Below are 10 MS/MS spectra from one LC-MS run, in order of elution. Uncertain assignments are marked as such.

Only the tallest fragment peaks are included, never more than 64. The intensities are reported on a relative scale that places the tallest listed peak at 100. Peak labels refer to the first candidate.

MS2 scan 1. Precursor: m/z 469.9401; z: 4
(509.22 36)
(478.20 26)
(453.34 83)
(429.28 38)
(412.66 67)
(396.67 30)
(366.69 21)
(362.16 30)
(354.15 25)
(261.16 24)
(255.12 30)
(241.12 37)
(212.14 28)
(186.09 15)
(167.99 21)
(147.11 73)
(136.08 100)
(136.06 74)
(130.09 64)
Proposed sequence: no peptide assigned
Observed mass: 1875.731 Da

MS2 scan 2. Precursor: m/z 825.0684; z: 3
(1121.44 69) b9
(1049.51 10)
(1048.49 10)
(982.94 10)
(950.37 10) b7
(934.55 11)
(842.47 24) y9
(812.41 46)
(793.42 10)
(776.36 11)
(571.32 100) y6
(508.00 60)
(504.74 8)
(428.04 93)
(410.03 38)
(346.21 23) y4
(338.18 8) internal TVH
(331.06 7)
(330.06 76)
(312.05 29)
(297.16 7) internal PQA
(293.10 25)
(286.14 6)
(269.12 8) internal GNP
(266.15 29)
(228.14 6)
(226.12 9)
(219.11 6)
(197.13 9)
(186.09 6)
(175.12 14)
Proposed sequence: [Acetyl]-S[Phospho]QTVHFQGNPVSVQGTIPQAGAK
Est. probability: 45%
Not ruled out: [Acetyl]-SQT[Phospho]VHFQGNPVSVQGTIPQAGAK 15%
Observed mass: 2472.183 Da

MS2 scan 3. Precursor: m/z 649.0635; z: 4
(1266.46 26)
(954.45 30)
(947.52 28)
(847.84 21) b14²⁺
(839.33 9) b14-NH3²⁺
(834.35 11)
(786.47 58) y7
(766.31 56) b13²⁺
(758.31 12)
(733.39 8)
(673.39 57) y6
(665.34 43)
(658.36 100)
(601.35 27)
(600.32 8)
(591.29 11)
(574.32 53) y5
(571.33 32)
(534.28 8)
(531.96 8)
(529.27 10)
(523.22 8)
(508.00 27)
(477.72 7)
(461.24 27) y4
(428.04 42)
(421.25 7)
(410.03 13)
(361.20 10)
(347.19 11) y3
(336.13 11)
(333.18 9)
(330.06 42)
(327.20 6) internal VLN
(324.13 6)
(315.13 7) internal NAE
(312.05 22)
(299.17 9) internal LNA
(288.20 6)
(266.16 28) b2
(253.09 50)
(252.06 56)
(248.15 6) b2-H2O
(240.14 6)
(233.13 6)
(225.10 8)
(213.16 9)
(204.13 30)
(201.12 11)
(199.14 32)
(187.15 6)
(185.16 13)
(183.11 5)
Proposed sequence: HKAEY[Phospho]TPHVDTGDYIIVLNAEK
Est. probability: 75%
Not ruled out: HKAEYT[Phospho]PHVDTGDYIIVLNAEK 5%
Source protein: Large ribosomal subunit protein uL13 (rplM, A6TEN9); Protein positions: 40-61; Observed mass: 2592.225 Da

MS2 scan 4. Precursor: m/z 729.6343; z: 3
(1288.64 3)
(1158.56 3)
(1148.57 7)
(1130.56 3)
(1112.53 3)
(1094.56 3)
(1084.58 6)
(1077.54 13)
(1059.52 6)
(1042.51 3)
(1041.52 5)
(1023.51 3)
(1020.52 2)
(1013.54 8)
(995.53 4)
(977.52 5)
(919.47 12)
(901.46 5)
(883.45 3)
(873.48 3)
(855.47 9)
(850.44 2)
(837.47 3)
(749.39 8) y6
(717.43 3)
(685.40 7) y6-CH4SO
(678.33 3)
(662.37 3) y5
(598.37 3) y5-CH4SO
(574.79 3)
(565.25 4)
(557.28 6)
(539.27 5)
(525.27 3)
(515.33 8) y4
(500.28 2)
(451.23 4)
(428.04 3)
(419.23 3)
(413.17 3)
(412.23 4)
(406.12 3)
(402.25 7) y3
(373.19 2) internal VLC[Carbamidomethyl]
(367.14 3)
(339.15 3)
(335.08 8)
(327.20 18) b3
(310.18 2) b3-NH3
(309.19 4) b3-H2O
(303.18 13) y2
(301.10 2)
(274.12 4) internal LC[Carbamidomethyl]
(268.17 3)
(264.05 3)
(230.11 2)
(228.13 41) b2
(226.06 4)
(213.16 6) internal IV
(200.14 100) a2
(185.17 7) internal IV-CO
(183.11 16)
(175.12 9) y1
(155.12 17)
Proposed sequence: NIVLC[Carbamidomethyl]C[Carbamidomethyl]AAGMS[Phospho]T[Phospho]SM[Oxidation]LVQR
Est. probability: 75%
Not ruled out: NIVLC[Carbamidomethyl]C[Carbamidomethyl]AAGMS[Phospho]TS[Phospho]M[Oxidation]LVQR 10%
Observed mass: 2185.881 Da

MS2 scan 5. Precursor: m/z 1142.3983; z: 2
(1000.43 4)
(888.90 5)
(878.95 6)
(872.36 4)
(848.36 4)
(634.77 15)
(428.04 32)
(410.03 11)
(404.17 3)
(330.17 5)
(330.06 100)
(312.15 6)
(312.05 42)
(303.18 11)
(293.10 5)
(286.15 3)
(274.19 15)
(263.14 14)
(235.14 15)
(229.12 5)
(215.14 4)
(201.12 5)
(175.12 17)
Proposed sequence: not identified
Observed mass: 2282.782 Da

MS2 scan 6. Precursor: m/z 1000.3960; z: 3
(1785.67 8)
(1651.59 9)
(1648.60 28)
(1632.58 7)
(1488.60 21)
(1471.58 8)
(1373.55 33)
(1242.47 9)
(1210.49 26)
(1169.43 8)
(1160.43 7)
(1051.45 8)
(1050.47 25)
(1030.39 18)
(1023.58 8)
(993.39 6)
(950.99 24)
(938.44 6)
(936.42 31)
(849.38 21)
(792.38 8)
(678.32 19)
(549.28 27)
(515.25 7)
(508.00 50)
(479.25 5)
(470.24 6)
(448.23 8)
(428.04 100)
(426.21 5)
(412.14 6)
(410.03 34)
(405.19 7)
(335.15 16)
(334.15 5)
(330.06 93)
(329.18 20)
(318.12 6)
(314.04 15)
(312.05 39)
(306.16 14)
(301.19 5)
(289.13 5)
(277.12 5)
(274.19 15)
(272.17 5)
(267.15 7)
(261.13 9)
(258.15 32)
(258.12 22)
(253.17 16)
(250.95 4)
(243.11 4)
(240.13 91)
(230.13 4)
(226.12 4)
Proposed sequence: no reliable match
Observed mass: 2998.166 Da

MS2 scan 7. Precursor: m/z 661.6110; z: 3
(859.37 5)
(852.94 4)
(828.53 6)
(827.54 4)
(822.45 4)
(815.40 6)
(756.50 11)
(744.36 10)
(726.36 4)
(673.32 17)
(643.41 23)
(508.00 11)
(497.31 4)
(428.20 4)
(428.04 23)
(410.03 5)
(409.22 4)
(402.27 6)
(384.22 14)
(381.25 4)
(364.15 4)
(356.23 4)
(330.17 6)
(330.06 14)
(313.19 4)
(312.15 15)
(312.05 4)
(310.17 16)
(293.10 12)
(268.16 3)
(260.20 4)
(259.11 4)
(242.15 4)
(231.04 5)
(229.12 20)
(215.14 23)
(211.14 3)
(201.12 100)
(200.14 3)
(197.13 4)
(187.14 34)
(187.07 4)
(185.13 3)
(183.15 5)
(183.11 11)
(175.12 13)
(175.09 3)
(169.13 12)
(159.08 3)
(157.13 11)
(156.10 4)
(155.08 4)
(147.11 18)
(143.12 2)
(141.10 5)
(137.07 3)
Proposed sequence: unidentified
Observed mass: 1981.811 Da

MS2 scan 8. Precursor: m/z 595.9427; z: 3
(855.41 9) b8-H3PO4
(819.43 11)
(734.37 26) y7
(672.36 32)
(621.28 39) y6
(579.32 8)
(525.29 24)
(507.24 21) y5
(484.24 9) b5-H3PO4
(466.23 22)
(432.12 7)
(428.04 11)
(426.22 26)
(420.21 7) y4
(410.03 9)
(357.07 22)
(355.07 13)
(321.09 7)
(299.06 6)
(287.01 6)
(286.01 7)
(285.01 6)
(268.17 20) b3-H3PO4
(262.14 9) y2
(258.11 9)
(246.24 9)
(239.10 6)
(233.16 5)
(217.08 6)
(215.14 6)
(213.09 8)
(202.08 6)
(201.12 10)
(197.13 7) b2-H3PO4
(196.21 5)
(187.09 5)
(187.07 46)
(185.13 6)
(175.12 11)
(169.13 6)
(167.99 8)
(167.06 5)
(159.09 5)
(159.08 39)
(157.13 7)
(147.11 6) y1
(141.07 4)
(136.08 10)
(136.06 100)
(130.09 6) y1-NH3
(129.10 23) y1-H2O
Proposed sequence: T[Phospho]LADTLEEVLNSSADK
Est. probability: 60%
Not ruled out: TLADT[Phospho]LEEVLNSSADK 35%
Observed mass: 1784.806 Da

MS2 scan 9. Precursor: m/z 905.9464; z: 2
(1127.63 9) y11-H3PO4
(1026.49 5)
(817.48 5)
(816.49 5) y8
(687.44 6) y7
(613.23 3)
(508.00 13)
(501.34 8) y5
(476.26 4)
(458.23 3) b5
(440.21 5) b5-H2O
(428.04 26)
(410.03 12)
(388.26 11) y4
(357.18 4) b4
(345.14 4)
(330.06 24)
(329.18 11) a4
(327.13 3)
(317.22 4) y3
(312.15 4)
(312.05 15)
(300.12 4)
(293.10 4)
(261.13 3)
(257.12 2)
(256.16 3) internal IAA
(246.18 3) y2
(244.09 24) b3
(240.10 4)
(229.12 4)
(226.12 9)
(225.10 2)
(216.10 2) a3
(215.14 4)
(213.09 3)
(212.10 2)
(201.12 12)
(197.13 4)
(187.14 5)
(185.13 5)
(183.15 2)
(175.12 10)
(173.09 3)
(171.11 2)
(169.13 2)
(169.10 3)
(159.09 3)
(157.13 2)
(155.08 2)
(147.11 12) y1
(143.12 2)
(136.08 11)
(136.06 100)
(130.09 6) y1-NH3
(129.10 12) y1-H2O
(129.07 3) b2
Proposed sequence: AGDLTQS[Phospho]EIESVIAAVK
Est. probability: 98%
Precursor mass error: +1.2 ppm; Observed mass: 1809.878 Da

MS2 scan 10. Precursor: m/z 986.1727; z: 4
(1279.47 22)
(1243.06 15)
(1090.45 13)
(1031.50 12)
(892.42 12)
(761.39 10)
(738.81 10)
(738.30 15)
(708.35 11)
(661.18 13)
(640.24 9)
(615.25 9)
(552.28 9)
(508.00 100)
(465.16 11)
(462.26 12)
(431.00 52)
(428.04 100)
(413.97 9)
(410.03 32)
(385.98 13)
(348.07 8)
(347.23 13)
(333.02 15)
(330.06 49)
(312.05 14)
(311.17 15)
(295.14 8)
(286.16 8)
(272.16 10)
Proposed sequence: no confident match
Observed mass: 3940.662 Da

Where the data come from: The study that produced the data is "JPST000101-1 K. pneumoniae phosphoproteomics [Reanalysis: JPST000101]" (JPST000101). Source organism: Klebsiella pneumoniae. Phosphoproteomics of bacteria using a phosphopeptide enrichment protocol designed to identify over 1000 phosphopeptides from a single bacterial sample, used to define serine/threonine phosphorylation motifs. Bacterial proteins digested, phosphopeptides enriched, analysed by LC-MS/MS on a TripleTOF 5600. Experimental condition: extract: phosphopeptide enrichment. Digest: trypsin. Instrument of acquisition: TripleTOF 5600.